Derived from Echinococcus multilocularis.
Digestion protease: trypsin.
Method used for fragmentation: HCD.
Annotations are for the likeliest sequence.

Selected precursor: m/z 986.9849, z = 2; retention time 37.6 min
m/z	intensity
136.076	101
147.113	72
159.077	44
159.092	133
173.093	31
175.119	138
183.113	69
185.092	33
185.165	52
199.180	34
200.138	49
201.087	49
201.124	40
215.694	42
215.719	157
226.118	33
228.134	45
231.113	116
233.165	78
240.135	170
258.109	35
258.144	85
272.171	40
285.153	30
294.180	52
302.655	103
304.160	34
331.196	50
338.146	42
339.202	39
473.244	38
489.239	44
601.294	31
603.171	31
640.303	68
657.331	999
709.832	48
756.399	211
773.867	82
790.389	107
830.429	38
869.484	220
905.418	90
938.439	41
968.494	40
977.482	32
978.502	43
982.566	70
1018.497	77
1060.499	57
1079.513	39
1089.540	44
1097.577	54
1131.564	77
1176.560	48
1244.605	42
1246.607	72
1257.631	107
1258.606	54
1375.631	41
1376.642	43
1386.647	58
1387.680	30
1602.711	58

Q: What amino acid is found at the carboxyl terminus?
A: Arginine, written R.

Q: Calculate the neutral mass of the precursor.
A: A neutral mass of 1971.955 Da follows from (m/z − 1.00728) × 2.

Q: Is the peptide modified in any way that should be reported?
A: Yes. Reportable: carbamidomethylation on C8.

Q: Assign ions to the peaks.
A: [(175.12, "y_1"), (183.11, "int. SL-H2O"), (201.12, "int. SL"), (240.14, "b_3-H2O"), (258.14, "b_3"), (304.16, "y_2"), (339.20, "int. VPAA"), (489.24, "y_4"), (640.30, "y_6-NH3"), (657.33, "y_6"), (756.40, "y_7"), (869.48, "y_8"), (982.57, "y_9"), (1097.58, "y_10"), (1257.63, "y_11"), (1386.65, "y_12"), (1602.71, "y_14")]

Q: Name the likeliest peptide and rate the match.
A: GSLLSEEC(cam)DILVPAANER
P(correct): 99%

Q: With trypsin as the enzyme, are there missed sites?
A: There are none.

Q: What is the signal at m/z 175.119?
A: The ion at m/z 175.119 is y_1, corresponding to the last residue (R), charge 1+.

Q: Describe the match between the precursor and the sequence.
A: The calculated m/z equals 986.9859; accordingly, the error equals -1.0 ppm.